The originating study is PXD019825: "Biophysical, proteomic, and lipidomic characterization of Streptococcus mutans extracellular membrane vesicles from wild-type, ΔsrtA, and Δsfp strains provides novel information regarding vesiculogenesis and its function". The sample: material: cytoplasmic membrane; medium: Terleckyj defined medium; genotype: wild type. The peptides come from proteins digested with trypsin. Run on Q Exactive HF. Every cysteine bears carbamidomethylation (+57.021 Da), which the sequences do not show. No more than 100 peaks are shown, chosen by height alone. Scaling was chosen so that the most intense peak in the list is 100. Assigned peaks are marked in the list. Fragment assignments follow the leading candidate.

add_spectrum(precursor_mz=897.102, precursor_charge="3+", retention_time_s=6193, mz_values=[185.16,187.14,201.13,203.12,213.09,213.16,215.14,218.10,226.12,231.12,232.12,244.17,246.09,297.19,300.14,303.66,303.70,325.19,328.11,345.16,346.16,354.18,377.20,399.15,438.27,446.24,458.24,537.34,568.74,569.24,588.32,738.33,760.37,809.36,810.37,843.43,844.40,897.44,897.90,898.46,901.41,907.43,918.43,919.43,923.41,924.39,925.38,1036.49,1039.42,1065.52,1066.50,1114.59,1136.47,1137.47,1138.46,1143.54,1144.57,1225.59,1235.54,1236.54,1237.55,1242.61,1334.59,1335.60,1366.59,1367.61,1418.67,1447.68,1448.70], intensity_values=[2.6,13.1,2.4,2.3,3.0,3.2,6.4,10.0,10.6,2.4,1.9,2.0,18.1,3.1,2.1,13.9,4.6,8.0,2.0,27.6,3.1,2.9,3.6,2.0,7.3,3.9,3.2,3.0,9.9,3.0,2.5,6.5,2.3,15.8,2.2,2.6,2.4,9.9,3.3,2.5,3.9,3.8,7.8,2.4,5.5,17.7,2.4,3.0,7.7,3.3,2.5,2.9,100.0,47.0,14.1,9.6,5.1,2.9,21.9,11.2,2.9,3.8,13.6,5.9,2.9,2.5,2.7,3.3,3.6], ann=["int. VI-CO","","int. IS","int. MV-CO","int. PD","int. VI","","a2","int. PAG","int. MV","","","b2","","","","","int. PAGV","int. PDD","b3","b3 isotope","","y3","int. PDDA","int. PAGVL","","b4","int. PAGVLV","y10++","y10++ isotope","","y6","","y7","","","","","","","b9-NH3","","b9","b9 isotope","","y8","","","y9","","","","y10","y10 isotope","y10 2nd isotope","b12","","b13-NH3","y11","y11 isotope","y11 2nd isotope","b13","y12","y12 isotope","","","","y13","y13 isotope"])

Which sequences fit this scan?
NMVISNSATPAGVLVVPDDATMEAMR
How sure: 99%

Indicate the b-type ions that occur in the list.
b2, b3, b4, b9, b12 and b13.